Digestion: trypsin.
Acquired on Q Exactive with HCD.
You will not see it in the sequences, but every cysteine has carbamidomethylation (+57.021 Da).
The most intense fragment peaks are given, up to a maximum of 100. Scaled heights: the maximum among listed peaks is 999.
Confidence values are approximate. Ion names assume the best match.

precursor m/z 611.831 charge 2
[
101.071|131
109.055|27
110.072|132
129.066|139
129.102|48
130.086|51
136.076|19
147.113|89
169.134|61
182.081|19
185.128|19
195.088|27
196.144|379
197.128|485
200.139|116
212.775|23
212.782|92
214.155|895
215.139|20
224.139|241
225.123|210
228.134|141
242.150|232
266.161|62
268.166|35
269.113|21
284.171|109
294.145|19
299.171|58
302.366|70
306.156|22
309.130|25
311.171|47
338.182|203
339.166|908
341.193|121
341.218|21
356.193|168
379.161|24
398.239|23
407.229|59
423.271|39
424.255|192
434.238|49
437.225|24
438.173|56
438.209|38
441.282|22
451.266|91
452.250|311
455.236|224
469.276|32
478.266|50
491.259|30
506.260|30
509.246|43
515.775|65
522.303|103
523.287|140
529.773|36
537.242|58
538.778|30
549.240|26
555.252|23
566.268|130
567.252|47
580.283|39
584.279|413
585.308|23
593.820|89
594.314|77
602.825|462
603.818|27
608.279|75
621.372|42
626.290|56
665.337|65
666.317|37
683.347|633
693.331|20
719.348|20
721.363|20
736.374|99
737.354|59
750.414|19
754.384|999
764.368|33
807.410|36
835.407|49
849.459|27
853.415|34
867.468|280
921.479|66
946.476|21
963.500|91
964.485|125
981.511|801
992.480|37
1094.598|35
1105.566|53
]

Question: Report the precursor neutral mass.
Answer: Neutral mass: 1221.647 Da; formula: (m/z − 1.00728) × 2.

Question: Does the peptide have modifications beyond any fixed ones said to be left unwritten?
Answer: None to report.

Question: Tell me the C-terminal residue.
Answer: K = lysine.

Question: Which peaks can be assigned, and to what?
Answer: 147.113 y1, 284.171 y2, 341.193 y3, 455.236 y4, 584.279 y5, 683.347 y6, 754.384 y7, 867.468 y8, 434.238 y8++, 981.511 y9, 491.259 y9++, 1094.598 y10, 242.150 b2, 356.193 b3, 469.276 b4, 538.778 b10++, 129.102 y1-H2O, 130.086 y1-NH3, 266.161 y2-H2O, 437.225 y4-H2O, 438.209 y4-NH3, 566.268 y5-H2O, 567.252 y5-NH3, 665.337 y6-H2O, 666.317 y6-NH3, 736.374 y7-H2O, 737.354 y7-NH3, 849.459 y8-H2O, 963.500 y9-H2O, 964.485 y9-NH3, 224.139 b2-H2O, 225.123 b2-NH3, 338.182 b3-H2O, 339.166 b3-NH3, 451.266 b4-H2O, 452.250 b4-NH3, 522.303 b5-H2O, 523.287 b5-NH3, 621.372 b6-H2O, 750.414 b7-H2O, 921.479 b9-H2O, 529.773 b10-H2O++, 101.071 a1, 214.155 a2, 441.282 a4, 602.825 precursor-H2O++, 185.128 internal LA, 195.088 internal GH, 200.139 internal IN-CO, 228.134 internal IN, 299.171 internal NLA, 309.130 internal NGH, 341.218 internal INL, 398.239 internal NLAV, 438.173 internal ENGH, 110.072 H immonium

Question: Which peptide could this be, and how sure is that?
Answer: QINLAVENGHK [99%]

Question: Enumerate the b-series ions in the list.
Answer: b2, b3, b4 and b10.

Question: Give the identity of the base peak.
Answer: For m/z 754.384, the assignment is y7: the last 7 residues (AVENGHK), charge 1+.

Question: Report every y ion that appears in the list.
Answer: y1, y2, y3, y4, y5, y6, y7, y8, y9 and y10.

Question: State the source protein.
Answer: Phasin family protein (JBK99_07260, A0AAN5Q3Q8), residues 76 to 86 (shared; other genes: 4).